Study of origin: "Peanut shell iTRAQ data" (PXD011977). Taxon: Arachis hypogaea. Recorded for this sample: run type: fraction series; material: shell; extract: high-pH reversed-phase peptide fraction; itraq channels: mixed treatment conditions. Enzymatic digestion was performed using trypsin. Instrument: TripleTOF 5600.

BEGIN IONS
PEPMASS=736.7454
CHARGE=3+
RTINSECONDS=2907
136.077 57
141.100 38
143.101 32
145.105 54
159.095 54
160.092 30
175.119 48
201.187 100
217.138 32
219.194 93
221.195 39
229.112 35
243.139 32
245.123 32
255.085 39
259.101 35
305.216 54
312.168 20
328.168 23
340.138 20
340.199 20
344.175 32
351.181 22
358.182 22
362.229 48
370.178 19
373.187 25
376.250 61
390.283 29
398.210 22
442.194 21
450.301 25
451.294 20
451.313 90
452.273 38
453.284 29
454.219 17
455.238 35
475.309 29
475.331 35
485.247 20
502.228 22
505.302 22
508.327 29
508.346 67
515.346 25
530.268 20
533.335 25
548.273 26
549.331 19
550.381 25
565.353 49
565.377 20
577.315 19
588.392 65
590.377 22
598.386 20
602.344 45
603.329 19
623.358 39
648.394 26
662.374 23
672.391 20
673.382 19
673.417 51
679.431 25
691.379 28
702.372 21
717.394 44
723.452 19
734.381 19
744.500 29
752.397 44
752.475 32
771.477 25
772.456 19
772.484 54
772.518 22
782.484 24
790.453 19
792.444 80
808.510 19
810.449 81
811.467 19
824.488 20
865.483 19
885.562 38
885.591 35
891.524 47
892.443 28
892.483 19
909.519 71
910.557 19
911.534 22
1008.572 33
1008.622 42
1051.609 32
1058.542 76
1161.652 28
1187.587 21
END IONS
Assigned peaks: 451.313: y1+, 508.346: y2+, 623.358: y3+, 752.397: y4+, 865.483: y5+, 452.273: b1+, 565.353: b2+, 810.449: b5+, 909.519: b6+, 1008.572: b7+, 734.381: y4-H2O+, 691.379: y10-NH3++, 648.394: b3-H2O+, 792.444: b5-H2O+, 891.524: b6-H2O+
Ranking: {"[+304.2054]-FLTGSVVFSTLEDGK[+304.2054]": "confident"}
PTMs: an iTRAQ 8-plex tag on the N-terminus and an iTRAQ 8-plex tag on K15
Mass error: -7.0 ppm
Backbone bonds with an ion: 10 of 14
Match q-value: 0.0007
Order taken from the database: T3-S5, F8-T10